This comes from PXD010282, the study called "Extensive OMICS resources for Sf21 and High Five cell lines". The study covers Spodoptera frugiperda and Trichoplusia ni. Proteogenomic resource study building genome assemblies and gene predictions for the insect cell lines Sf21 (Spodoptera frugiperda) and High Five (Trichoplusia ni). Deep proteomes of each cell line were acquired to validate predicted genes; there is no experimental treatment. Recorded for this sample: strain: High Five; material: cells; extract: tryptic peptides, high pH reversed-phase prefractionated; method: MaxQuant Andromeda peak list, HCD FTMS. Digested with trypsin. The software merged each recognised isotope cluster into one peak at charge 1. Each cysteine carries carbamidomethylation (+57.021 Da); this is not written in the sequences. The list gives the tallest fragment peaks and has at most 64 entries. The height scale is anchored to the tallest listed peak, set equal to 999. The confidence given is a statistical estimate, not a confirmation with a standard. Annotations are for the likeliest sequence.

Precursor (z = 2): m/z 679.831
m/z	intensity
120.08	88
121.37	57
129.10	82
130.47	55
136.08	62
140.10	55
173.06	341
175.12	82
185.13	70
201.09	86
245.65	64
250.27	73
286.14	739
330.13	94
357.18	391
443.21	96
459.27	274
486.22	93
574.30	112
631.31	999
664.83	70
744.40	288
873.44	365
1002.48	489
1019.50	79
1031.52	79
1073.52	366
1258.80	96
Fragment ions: {"175.12": "y1", "459.27": "y5", "574.30": "y6", "631.31": "y7", "744.40": "y8", "873.44": "y9", "1002.48": "y10", "1073.52": "y11", "173.06": "b1", "286.14": "b2", "357.18": "b3", "486.22": "b4", "185.13": "internal LA", "201.09": "internal AE", "330.13": "internal AEE", "443.21": "internal LAEE"}
Proposed sequence: [+43.0058]-ELAEELGDAAAAR [0.90]
Chemical formula: C55H91N17O23
Calculated mass: 1357.6474 Da
Share of listed intensity explained: 85%
Bonds covered: 9 of 12
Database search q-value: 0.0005
Protein's organism: Trichoplusia ni
Observed mass: 1357.647 Da